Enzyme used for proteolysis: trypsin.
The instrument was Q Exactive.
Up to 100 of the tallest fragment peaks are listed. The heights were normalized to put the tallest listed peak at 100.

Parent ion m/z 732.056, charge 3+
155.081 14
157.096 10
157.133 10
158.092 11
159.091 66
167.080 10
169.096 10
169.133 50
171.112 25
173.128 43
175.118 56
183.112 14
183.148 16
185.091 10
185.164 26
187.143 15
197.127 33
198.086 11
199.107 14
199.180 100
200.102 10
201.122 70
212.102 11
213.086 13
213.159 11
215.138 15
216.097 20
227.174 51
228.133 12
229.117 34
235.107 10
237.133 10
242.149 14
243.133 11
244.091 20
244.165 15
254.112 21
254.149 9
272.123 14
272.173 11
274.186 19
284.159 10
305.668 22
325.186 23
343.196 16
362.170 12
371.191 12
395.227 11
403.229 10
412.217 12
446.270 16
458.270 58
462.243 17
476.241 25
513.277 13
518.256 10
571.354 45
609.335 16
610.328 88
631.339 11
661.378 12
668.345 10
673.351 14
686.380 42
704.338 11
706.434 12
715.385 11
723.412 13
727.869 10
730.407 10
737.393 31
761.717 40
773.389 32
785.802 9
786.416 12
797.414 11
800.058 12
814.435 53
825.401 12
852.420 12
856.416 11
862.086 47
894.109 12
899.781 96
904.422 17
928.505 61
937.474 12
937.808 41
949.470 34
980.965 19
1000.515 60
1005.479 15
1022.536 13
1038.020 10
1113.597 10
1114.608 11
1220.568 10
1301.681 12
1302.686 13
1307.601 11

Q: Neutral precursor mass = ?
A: By the relation M = (m/z − 1.00728) × 3, M is 2193.146 Da.

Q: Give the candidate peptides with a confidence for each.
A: SSPVPTPVQSTLWQDLPSVR
Certainty: very strong, 99%

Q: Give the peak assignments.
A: 158.09 -> y1-NH3, 159.09 -> immonium W, 175.12 -> y1, 254.11 -> b3-H2O, 272.12 -> b3, 274.19 -> y2, 284.16 -> int(SPV), 325.19 -> int(PVQ), 343.20 -> a4, 371.19 -> b4, 395.23 -> int(PVPT), 412.22 -> int(PVQS), 458.27 -> y4, 571.35 -> y5, 686.38 -> y6, 797.41 -> y7-NH3, 814.44 -> y7, 1000.52 -> y8, 1113.60 -> y9, 1114.61 -> y9 13C, 1301.68 -> y11, 1302.69 -> y11 13C

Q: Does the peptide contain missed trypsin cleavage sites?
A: None.